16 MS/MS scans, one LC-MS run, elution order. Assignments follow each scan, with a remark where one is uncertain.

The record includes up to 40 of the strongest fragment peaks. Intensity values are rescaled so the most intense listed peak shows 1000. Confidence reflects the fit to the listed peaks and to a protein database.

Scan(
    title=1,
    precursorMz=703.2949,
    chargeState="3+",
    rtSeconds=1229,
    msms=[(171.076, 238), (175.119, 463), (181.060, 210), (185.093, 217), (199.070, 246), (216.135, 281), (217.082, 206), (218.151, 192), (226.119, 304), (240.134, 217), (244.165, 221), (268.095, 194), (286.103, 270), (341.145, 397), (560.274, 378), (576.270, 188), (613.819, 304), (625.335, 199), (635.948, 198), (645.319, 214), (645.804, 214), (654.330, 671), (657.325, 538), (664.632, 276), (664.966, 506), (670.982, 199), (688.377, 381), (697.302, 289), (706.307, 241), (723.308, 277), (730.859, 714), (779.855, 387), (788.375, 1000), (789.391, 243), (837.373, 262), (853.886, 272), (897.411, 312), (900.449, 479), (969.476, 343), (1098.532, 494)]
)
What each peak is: 175.12 (y1) | 560.27 (y4) | 688.38 (y5) | 900.45 (y7) | 706.31 (y11(2+)) | 779.86 (y12(2+)) | 837.37 (y13(2+)) | 217.08 (b2) | 969.48 (y8-H3PO4) | 1098.53 (y9-H3PO4) | 613.82 (y10-H3PO4(2+)) | 657.33 (y11-H3PO4(2+)) | 730.86 (y12-H3PO4(2+)) | 788.38 (y13-H3PO4(2+)) | 897.41 (y15-H3PO4(2+)) | 199.07 (b2-H2O) | 286.10 (b3-H2O) | 853.89 (b15-H3PO4(2+)) | 697.30 (parent-H2O(3+)) | 216.14 (int(SK))
Proposed peptide: ESSMDFSKES(+79.97)PDKQQER (prob. 99%)
Mods: phosphorylation on S10
Neutral mass: 2106.863 Da
Residues the ladder does not order: E1-S2, S3-M4, S7-S10, P11-D12, Q14-E16

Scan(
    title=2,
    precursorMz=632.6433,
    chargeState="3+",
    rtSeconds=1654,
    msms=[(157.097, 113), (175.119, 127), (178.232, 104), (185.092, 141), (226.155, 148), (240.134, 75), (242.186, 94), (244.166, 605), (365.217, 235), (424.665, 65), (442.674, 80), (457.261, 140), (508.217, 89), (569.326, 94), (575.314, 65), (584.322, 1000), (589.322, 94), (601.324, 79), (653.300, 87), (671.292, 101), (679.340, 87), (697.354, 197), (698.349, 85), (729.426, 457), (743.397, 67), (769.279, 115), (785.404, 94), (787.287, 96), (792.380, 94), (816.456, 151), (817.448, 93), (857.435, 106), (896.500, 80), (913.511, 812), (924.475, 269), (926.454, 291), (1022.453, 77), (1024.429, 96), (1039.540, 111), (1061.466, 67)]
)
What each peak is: 729.43 (y6) | 365.22 (y6(2+)) | 816.46 (y7) | 913.51 (y8) | 457.26 (y8(2+)) | 787.29 (b7) | 442.67 (b8(2+)) | 769.28 (b7-H2O)
Proposed peptide: TS(+79.97)SKESSPVPSPTLDRK (prob. 20%); or TSS(+79.97)KESSPVPSPTLDRK (prob. 20%); or TSSKESS(+79.97)PVPSPTLDRK (prob. 20%); or T(+79.97)SSKESSPVPSPTLDRK (prob. 20%); or other (prob. 20%)
Positional isomers that this scan does not fully resolve.
Neutral mass: 1894.908 Da

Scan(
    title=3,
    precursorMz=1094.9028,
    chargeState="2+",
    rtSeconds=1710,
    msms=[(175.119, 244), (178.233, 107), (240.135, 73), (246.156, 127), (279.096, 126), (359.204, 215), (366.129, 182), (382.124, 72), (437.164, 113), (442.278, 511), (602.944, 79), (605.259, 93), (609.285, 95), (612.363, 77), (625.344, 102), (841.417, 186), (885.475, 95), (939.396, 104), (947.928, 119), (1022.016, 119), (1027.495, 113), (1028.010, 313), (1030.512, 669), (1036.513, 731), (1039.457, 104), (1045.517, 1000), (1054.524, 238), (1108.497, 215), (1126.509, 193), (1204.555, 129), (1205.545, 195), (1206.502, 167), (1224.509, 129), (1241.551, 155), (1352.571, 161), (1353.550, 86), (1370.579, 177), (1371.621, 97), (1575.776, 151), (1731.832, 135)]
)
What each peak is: 175.12 (y1) | 246.16 (y2) | 442.28 (y4) | 939.40 (y8) | 437.16 (b4) | 625.34 (y6-H3PO4) | 841.42 (y8-H3PO4) | 605.26 (b6-H2O) | 366.13 (int(SYD))
Proposed peptide: ASYDSVEDS(+79.97)SESENS(+79.97)PVAR (prob. 60%); or ASYDSVEDSS(+79.97)ESENS(+79.97)PVAR (prob. 25%); or ASYDS(+79.97)VEDSSESENS(+79.97)PVAR (prob. 5%)
Positional isomers that this scan does not fully resolve.
Neutral mass: 2187.791 Da

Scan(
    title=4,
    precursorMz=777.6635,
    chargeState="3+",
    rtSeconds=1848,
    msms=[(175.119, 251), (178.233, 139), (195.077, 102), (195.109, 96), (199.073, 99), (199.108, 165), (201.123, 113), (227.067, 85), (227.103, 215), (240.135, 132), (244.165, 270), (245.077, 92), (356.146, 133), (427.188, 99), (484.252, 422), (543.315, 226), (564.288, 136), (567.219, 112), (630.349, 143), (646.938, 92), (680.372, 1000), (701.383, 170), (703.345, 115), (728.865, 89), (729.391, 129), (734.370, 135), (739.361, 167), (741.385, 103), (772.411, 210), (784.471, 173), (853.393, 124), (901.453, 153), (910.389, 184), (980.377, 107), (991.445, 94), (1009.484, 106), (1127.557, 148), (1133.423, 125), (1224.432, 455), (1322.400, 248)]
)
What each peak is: 244.17 (y2) | 543.32 (y5) | 630.35 (y6) | 701.38 (y7) | 772.41 (y8) | 901.45 (y9) | 1127.56 (y11) | 564.29 (y11(2+)) | 739.36 (b7-H3PO4) | 356.15 (int(EPE))
Proposed peptide: SS(+79.97)PKEEVAS(+79.97)EPEEAASPTTPK (prob. 60%); or S(+79.97)SPKEEVAS(+79.97)EPEEAASPTTPK (prob. 25%); or other (prob. 15%)
Positional isomers that this scan does not fully resolve.
Neutral mass: 2329.969 Da

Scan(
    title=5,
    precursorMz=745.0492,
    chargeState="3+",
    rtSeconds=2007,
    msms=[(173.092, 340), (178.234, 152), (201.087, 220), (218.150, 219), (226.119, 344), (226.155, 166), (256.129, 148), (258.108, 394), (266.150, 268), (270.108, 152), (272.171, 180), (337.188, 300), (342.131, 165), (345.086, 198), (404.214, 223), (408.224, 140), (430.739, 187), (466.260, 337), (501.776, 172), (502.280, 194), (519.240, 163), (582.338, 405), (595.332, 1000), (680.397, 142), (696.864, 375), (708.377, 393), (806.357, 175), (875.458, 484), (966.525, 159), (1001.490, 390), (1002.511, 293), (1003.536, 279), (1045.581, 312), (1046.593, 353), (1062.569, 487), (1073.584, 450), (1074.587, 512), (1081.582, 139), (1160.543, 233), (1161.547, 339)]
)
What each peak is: 272.17 (y2) | 582.34 (y6) | 806.36 (y8) | 1160.54 (y12) | 595.33 (b6) | 430.74 (b9(2+)) | 466.26 (b10(2+)) | 501.78 (b11(2+)) | 1073.58 (b12) | 708.38 (y8-H3PO4) | 1062.57 (y12-H3PO4) | 256.13 (int(APS)) | 266.15 (int(PPA)) | 337.19 (int(PPAA)) | 408.22 (int(PPAAA)) | 502.28 (b11(2+) isotope) | 1074.59 (b12 isotope)
Proposed peptide: RAPAAQPPAAAAPSAVGS(+79.97)PAAAPR (prob. 90%)
Mods: phosphorylation on S18
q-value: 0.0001
Neutral mass: 2232.126 Da
Residues the ladder does not order: R1-Q6, P7-A9, P13-V16, G17-S18, P19-A22, P23-R24

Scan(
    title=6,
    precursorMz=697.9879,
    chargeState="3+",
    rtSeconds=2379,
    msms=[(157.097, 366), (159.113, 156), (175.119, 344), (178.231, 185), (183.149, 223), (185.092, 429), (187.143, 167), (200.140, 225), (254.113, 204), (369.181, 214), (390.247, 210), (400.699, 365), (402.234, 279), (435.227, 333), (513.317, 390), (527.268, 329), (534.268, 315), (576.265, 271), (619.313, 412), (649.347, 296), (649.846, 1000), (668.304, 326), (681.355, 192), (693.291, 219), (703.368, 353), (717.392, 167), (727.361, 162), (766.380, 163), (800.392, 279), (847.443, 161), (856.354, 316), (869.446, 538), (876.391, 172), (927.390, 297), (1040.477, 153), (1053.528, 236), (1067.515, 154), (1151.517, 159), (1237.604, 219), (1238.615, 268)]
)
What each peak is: 175.12 (y1) | 390.25 (y3) | 703.37 (y6) | 1151.52 (y10) | 576.27 (y10(2+)) | 668.30 (y12(2+)) | 869.45 (y8-H3PO4) | 435.23 (y8-H3PO4(2+)) | 1053.53 (y10-H3PO4) | 527.27 (y10-H3PO4(2+)) | 1237.60 (y12-H3PO4) | 619.31 (y12-H3PO4(2+)) | 369.18 (int(PSPS)) | 1238.62 (y12-H3PO4 isotope)
Proposed peptide: MGPSSSPIPSPSPS(+79.97)PTDSKR (prob. 90%)
Mods: phosphorylation on S14
Neutral mass: 2090.942 Da
Residues the ladder does not order: M1-I8, P9-S10, P11-S14, P15-D17, S18-K19

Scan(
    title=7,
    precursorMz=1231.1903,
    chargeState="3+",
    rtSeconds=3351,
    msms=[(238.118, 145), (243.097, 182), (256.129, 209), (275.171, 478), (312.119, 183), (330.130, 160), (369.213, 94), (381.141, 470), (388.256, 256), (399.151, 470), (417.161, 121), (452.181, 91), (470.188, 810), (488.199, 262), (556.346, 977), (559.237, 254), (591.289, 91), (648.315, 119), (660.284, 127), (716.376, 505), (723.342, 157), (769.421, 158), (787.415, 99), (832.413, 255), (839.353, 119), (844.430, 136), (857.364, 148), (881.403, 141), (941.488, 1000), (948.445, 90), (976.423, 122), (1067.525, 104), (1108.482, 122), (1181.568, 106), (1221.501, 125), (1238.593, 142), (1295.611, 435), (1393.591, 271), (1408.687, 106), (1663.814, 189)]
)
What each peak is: 275.17 (y3) | 388.26 (y4) | 556.35 (y6) | 716.38 (y7) | 787.42 (y8) | 844.43 (y9) | 941.49 (y10) | 1108.48 (y11) | 1393.59 (y16) | 881.40 (y20(2+)) | 243.10 (b2) | 330.13 (b3) | 417.16 (b4) | 488.20 (b5) | 559.24 (b6) | 660.28 (b7) | 1067.53 (y12-H3PO4) | 1181.57 (y14-H3PO4) | 591.29 (y14-H3PO4(2+)) | 1238.59 (y15-H3PO4) | 1295.61 (y16-H3PO4) | 648.32 (y16-H3PO4(2+)) | 1663.81 (y20-H3PO4) | 832.41 (y20-H3PO4(2+)) | 312.12 (b3-H2O) | 399.15 (b4-H2O) | 470.19 (b5-H2O) | 857.36 (b9-H3PO4) | 238.12 (int(PSA-H2O)) | 256.13 (int(PSA)) | 369.21 (int(PSAL))
Proposed peptide: (+42.01)-AESSAATQS(+79.97)PSVSSSSSGAEPSALGGGGGS(+79.97)PGAC(+57.02)PALGAK (prob. 85%); or other (prob. 15%)
Mods: acetylation on the N-terminus, phosphorylation on S9, phosphorylation on S30 and carbamidomethylation on C34
Neutral mass: 3690.549 Da
Residues the ladder does not order: A1-E2, Q8-E20, P21-L24, P35-A36, G38-K40

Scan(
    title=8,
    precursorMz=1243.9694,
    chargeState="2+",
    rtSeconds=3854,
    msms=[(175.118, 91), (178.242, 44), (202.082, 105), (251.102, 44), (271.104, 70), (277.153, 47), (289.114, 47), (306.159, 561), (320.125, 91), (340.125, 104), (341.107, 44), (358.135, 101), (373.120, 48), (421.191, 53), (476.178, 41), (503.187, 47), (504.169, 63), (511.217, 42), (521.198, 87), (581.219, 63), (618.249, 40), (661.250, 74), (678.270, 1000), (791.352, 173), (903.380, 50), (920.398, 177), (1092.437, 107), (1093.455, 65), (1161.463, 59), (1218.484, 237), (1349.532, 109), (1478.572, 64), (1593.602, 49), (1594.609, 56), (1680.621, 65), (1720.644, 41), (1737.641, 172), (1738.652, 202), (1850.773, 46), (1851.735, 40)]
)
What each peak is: 175.12 (y1) | 306.16 (y2) | 421.19 (y3) | 581.22 (y4) | 678.27 (y5) | 791.35 (y6) | 920.40 (y7) | 1092.44 (y9) | 202.08 (b2) | 289.11 (b3) | 661.25 (y5-NH3) | 1161.46 (y10-H3PO4) | 1218.48 (y11-H3PO4) | 1349.53 (y12-H3PO4) | 1478.57 (y13-H3PO4) | 1593.60 (y14-H3PO4) | 1680.62 (y15-H3PO4) | 1737.64 (y16-H3PO4) | 271.10 (b3-H2O) | 358.14 (b4-H2O) | 521.20 (b5-H2O) | 251.10 (int(SY)) | 277.15 (int(YL)) | 373.12 (int(PC(+57.02)D)) | 1594.61 (y14-H3PO4 isotope) | 1738.65 (y16-H3PO4 isotope)
Proposed peptide: SNSSYLGSDEMGS(+79.97)GDELPC(+57.02)DMR (prob. 99%)
Mods: phosphorylation on S13 and carbamidomethylation on C19
Neutral mass: 2485.924 Da
Residues the ladder does not order: S1-N2, S4-S13, G14-D15

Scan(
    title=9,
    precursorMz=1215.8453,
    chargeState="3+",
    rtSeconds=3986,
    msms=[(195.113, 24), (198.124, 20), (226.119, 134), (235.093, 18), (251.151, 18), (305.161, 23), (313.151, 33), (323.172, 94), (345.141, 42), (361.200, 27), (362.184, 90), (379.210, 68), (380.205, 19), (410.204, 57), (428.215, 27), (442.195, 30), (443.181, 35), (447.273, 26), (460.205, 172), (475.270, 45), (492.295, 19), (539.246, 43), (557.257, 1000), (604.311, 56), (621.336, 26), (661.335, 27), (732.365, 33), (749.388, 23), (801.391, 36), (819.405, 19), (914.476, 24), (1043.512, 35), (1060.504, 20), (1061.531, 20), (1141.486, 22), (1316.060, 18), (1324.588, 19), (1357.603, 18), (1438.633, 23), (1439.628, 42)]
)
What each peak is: 235.09 (y2) | 460.21 (y4) | 557.26 (y5) | 379.21 (b3) | 492.30 (b4) | 621.34 (b5) | 345.14 (y3-H2O) | 442.20 (y4-H2O) | 443.18 (y4-NH3) | 539.25 (y5-H2O) | 361.20 (b3-H2O) | 362.18 (b3-NH3) | 475.27 (b4-NH3) | 604.31 (b5-NH3) | 661.34 (b6-NH3) | 732.37 (b7-NH3) | 819.41 (b8-NH3) | 410.20 (b8-NH3(2+)) | 1061.53 (b10-NH3) | 195.11 (int(PP)) | 198.12 (int(QP-CO)) | 226.12 (int(QP)) | 251.15 (int(LH)) | 313.15 (int(PQS)) | 323.17 (int(QPP))
Proposed peptide: QLHIEGASLELS(+79.97)DDDTESKTS(+79.97)DVNDTQPPQSE (prob. 10%); or QLHIEGASLELSDDDTES(+79.97)KTS(+79.97)DVNDTQPPQSE (prob. 10%); or QLHIEGASLELS(+79.97)DDDTES(+79.97)KTSDVNDTQPPQSE (prob. 10%); or QLHIEGASLELS(+79.97)DDDTESKT(+79.97)SDVNDTQPPQSE (prob. 5%); or other (prob. 65%)
Positional isomers that this scan does not fully resolve.
Neutral mass: 3644.514 Da

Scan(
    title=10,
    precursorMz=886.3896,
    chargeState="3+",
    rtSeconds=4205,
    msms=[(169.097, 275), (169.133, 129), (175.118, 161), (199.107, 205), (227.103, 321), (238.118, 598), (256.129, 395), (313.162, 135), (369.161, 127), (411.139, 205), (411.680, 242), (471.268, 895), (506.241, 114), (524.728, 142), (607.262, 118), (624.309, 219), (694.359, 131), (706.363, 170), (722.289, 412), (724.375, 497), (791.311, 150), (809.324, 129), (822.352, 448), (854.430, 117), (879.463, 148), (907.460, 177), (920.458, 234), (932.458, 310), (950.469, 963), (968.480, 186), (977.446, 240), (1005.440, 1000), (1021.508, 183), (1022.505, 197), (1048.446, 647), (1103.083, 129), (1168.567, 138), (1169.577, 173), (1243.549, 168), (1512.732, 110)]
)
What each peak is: 175.12 (y1) | 471.27 (y5) | 822.35 (y8) | 411.68 (y8(2+)) | 1048.45 (y10) | 524.73 (y10(2+)) | 411.14 (b3) | 607.26 (b5) | 722.29 (b6) | 809.32 (b7) | 1005.44 (b9) | 724.38 (y8-H3PO4) | 950.47 (y10-H3PO4) | 1021.51 (y11-H3PO4) | 1168.57 (y12-H3PO4) | 313.16 (b3-H3PO4) | 624.31 (b6-H3PO4) | 791.31 (b7-H2O) | 907.46 (b9-H3PO4) | 1243.55 (b12-NH3) | 977.45 (a9) | 169.10 (int(PA)) | 199.11 (int(PE-CO)) | 227.10 (int(PE)) | 238.12 (int(PAS-H2O)) | 256.13 (int(PAS)) | 1022.51 (y11-H3PO4 isotope) | 1169.58 (y12-H3PO4 isotope)
Proposed peptide: SRS(+79.97)PVDSPVPASMFAPEPSS(+79.97)PGAAR (prob. 75%); or SRS(+79.97)PVDSPVPASMFAPEPS(+79.97)SPGAAR (prob. 10%); or other (prob. 15%)
Positional isomers that this scan does not fully resolve.
Neutral mass: 2656.147 Da

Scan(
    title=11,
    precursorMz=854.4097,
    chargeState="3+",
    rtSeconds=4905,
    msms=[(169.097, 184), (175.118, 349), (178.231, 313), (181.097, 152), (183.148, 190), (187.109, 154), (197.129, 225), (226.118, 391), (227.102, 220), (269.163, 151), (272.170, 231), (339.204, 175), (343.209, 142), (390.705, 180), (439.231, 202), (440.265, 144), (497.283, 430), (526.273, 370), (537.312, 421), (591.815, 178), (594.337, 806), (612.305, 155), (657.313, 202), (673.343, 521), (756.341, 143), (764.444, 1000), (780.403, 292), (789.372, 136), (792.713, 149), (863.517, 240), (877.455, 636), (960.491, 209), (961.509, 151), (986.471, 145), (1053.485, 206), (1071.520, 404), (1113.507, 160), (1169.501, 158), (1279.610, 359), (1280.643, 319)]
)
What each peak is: 175.12 (y1) | 272.17 (y2) | 343.21 (y3) | 440.27 (y4) | 537.31 (y5) | 269.16 (y5(2+)) | 594.34 (y6) | 764.44 (y8) | 863.52 (y9) | 1279.61 (y13) | 526.27 (b5) | 673.34 (b6) | 1169.50 (b10) | 961.51 (y10-NH3) | 1071.52 (b10-H3PO4) | 169.10 (int(PA))
Proposed peptide: RNSPAFLS(+79.97)TDLGDEDVGLGPPAPR (prob. 85%); or RNSPAFLST(+79.97)DLGDEDVGLGPPAPR (prob. 15%)
Positional isomers that this scan does not fully resolve.
Mods: phosphorylation on S8
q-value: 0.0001
Neutral mass: 2560.207 Da
Residues the ladder does not order: R1-A5, L7-D10, G12-D15, G17-L18

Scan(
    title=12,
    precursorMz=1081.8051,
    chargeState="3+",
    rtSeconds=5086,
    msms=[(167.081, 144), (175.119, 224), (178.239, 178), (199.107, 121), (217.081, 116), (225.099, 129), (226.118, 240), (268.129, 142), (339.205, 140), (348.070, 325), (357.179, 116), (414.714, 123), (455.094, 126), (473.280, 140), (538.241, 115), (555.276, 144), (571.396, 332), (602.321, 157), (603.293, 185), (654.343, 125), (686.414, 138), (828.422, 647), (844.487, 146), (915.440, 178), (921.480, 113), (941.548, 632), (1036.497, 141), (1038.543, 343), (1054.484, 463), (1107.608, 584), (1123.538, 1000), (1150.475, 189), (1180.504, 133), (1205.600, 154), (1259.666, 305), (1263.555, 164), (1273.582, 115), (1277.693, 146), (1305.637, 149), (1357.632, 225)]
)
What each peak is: 175.12 (y1) | 473.28 (y4) | 602.32 (y5) | 828.42 (y7) | 414.71 (y7(2+)) | 357.18 (y6-H2O(2+)) | 1123.54 (y10-H3PO4) | 339.21 (int(PQL)) | 555.28 (int(PQLTD)) | 654.34 (int(PQLTDV))
Proposed peptide: ATT(+79.97)PQLTDVSEDLDQQSLPS(+79.97)EPEEALNR (prob. 25%); or ATTPQLTDVSEDLDQQS(+79.97)LPS(+79.97)EPEEALNR (prob. 10%); or AT(+79.97)TPQLTDVSEDLDQQSLPS(+79.97)EPEEALNR (prob. 5%); or ATTPQLT(+79.97)DVSEDLDQQSLPS(+79.97)EPEEALNR (prob. 5%); or other (prob. 55%)
Positional isomers that this scan does not fully resolve.
Neutral mass: 3242.393 Da

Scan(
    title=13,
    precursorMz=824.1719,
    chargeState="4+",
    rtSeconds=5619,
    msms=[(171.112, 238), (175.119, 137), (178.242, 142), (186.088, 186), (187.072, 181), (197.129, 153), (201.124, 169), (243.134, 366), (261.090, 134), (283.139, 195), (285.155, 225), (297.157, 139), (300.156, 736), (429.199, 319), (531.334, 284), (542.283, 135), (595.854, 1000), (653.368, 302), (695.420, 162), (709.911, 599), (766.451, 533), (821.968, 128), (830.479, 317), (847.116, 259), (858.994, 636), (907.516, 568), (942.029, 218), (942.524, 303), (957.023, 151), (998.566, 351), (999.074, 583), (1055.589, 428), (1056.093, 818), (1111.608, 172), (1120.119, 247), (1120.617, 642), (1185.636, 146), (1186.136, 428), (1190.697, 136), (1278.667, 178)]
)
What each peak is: 175.12 (y1) | 695.42 (y6) | 531.33 (y9(2+)) | 1190.70 (y10) | 595.85 (y10(2+)) | 653.37 (y11(2+)) | 709.91 (y12(2+)) | 766.45 (y13(2+)) | 830.48 (y14(2+)) | 858.99 (y15(2+)) | 907.52 (y16(2+)) | 171.11 (b2) | 300.16 (b3) | 542.28 (b5) | 821.97 (y14-NH3(2+)) | 942.03 (y17-H3PO4(2+)) | 998.57 (y18-H3PO4(2+)) | 1055.59 (y19-H3PO4(2+)) | 1120.12 (y20-H3PO4(2+)) | 1185.64 (y21-H3PO4(2+)) | 186.09 (int(GQ)) | 187.07 (int(GE)) | 197.13 (int(PV)) | 243.13 (int(EL)) | 261.09 (int(ME)) | 283.14 (int(PGQ)) | 285.16 (int(VGQ)) | 429.20 (int(GELE)) | 942.52 (y17-H3PO4(2+) isotope) | 999.07 (y18-H3PO4(2+) isotope) | 1056.09 (y19-H3PO4(2+) isotope) | 1120.62 (y20-H3PO4(2+) isotope)
Proposed peptide: IGELEVGQMENIS(+79.97)PGQIIDEPIRPVNIPR (prob. 99%)
Mods: phosphorylation on S13
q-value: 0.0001
Neutral mass: 3292.658 Da
Residues the ladder does not order: I1-G2, L4-E5, V6-S13, P21-R23, P24-P28

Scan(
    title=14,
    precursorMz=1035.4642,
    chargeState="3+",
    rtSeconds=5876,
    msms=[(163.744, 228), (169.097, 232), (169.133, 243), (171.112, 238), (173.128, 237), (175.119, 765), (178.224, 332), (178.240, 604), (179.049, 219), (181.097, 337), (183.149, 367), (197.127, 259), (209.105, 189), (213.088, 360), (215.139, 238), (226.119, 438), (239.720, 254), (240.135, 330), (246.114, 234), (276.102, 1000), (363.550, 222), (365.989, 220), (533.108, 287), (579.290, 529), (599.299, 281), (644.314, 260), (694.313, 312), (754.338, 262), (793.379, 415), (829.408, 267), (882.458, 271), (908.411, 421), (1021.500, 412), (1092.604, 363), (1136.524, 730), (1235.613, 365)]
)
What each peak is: 175.12 (y1) | 181.10 (y3(2+)) | 579.29 (y5) | 694.31 (y6) | 793.38 (y7) | 908.41 (y8) | 1021.50 (y9) | 1136.52 (y10) | 1235.61 (y11) | 644.31 (b11(2+)) | 599.30 (b5-H2O) | 1092.60 (b10-H3PO4) | 213.09 (int(PD))
Proposed peptide: KPIT(+79.97)PDLLMTPS(+79.97)DQGDVDLDVDFAADR (prob. 45%); or KPIT(+79.97)PDLLMT(+79.97)PSDQGDVDLDVDFAADR (prob. 25%); or KPITPDLLMT(+79.97)PS(+79.97)DQGDVDLDVDFAADR (prob. 20%)
Positional isomers that this scan does not fully resolve.
Neutral mass: 3103.371 Da

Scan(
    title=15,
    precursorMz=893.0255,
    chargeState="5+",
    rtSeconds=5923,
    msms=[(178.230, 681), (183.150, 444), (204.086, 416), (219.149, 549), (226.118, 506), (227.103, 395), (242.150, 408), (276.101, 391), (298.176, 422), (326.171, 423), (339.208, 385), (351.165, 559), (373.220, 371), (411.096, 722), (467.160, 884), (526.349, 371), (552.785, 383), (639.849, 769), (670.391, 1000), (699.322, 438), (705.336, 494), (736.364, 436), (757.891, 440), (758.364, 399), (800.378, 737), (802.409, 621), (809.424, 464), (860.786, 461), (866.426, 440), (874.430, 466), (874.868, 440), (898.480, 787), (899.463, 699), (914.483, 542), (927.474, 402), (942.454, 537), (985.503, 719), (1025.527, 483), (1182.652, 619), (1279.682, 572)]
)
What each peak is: 373.22 (y3) | 670.39 (y6) | 898.48 (y8) | 985.50 (y9) | 639.85 (y12(2+)) | 242.15 (b2) | 326.17 (b3-NH3) | 736.36 (b13-NH3(2+)) | 800.38 (b14-H2O(2+)) | 298.18 (int(PLS)) | 705.34 (int(PHNVQE))
Proposed peptide: QLTAC(+57.02)PELPHNVQEILGLAQPEEPSS(+79.97)PS(+79.97)PPVSPMPLSPTR (prob. 25%); or QLTAC(+57.02)PELPHNVQEILGLAQPEEPS(+79.97)S(+79.97)PSPPVSPMPLSPTR (prob. 15%); or QLTAC(+57.02)PELPHNVQEILGLAQPEEPS(+79.97)SPS(+79.97)PPVSPMPLSPTR (prob. 10%); or other (prob. 50%)
Positional isomers that this scan does not fully resolve.
Neutral mass: 4460.091 Da

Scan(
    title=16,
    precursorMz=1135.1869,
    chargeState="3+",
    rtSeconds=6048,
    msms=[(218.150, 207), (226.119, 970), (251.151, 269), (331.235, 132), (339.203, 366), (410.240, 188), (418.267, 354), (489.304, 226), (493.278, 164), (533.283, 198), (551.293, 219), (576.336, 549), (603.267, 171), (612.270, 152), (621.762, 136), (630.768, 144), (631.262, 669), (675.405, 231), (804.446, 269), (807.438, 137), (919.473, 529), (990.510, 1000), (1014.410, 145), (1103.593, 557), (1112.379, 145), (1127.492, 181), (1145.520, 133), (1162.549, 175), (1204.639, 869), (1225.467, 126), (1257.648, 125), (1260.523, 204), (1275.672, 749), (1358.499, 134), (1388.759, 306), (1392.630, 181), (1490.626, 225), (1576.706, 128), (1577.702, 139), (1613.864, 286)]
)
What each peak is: 218.15 (y2) | 331.24 (y3) | 418.27 (y4) | 489.30 (y5) | 576.34 (y6) | 675.41 (y7) | 804.45 (y8) | 919.47 (y9) | 990.51 (y10) | 1103.59 (y11) | 1204.64 (y12) | 1275.67 (y13) | 1388.76 (y14) | 1613.86 (y16) | 807.44 (y16(2+)) | 251.15 (b2) | 631.26 (b5) | 1358.50 (b12) | 533.28 (b5-H3PO4) | 1112.38 (b10-H2O) | 1225.47 (b11-H2O) | 1260.52 (b12-H3PO4) | 630.77 (b12-H3PO4(2+)) | 1490.63 (b14-H3PO4) | 603.27 (a5) | 226.12 (int(PQ)) | 339.20 (int(PQL)) | 410.24 (int(PQLA))
Proposed peptide: HLS(+79.97)NVSS(+79.97)TGSIDMVDSPQLATLADEVSASLAK (prob. 30%); or HLS(+79.97)NVSST(+79.97)GSIDMVDSPQLATLADEVSASLAK (prob. 20%); or HLS(+79.97)NVS(+79.97)STGSIDMVDSPQLATLADEVSASLAK (prob. 20%); or HLSNVS(+79.97)S(+79.97)TGSIDMVDSPQLATLADEVSASLAK (prob. 10%); or other (prob. 20%)
Positional isomers that this scan does not fully resolve.
Neutral mass: 3402.539 Da

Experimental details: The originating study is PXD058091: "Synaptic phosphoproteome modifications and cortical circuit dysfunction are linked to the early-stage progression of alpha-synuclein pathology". Taxon: Mus musculus. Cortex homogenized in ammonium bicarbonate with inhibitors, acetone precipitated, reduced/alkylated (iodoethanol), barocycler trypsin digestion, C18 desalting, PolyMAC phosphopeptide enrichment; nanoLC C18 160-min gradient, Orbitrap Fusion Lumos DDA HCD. Recorded for this sample: strain: C57; material: sensorimotor cortex homogenate; treatment: monomeric alpha-synuclein (control); time: 3 months post-injection; extract: phosphopeptide enrichment (PolyMAC). The peptides result from digestion with trypsin. Which instrument and fragmentation? Orbitrap Fusion Lumos and HCD.